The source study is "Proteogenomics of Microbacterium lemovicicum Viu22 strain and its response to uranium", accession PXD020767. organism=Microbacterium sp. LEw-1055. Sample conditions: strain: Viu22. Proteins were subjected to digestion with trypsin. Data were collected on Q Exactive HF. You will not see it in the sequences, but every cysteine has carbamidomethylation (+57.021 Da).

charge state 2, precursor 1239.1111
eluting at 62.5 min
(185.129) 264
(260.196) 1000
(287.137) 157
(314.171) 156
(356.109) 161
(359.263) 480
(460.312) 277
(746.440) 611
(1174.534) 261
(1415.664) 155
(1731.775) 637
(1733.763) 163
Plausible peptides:
#1 LAEEDPTFRVEQNSDTGQTVIK - probable, 90%
Modified residues: none
Theoretical neutral mass: 2476.2082 Da
Bonds covered: 7 of 21
Observed mass: 2476.208 Da
Assigned peaks: 260.196 is y2, 359.263 is y3, 460.312 is y4, 746.440 is y7, 185.129 is b2, 314.171 is b3, 1415.664 is b12, 1731.775 is b15, 287.137 is int TGQ